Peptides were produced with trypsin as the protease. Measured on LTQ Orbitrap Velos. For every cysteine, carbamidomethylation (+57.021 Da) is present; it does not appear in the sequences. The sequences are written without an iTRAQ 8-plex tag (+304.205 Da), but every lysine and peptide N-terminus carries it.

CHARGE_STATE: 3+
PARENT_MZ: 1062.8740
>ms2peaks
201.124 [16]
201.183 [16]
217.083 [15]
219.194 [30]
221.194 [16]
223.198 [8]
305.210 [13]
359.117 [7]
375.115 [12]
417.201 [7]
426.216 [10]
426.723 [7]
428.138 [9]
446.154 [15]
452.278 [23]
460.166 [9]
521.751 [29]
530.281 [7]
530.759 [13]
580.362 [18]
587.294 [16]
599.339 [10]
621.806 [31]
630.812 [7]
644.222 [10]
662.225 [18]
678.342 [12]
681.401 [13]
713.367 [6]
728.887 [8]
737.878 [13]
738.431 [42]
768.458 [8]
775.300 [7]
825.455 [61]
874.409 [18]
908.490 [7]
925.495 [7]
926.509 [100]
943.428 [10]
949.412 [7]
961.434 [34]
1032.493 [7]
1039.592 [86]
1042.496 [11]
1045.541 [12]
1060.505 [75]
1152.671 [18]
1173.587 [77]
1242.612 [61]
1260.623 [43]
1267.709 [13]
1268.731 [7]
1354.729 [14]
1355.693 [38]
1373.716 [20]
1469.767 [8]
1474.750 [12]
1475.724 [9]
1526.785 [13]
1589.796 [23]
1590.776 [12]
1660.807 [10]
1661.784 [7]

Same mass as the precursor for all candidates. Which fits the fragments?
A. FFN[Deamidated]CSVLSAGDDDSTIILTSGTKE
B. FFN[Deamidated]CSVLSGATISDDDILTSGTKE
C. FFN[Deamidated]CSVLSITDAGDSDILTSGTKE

Option: C; peptide: FFN[Deamidated]CSVLSITDAGDSDILTSGTKE. b and y ions matched: 14 for A, 15 for B and 22 for C.

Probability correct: 99%
Peaks accounted for: 926.509 is y6; 1039.592 is y7; 1173.587 is b7; 1060.505 is b6; 1242.612 is b8-H2O; 825.455 is y5; 1260.623 is b8; 738.431 is y4; 1355.693 is b9-H2O; 961.434 is b5; 1589.796 is b11; 452.278 is b1; 1373.716 is b9; 1152.671 is y8; 874.409 is b4; 580.362 is y2; 201.124 is internal LS; 217.083 is internal TD; 1354.729 is y10; 681.401 is y3; 1526.785 is y12; 1267.709 is y9; 305.210 is intact tag; 375.115 is internal GDSD; 1474.750 is b10; 1042.496 is b6-H2O; 1660.807 is b12; 599.339 is b2; 943.428 is b5-H2O; 1469.767 is y11; 908.490 is y6-H2O; 359.117 is internal DAGD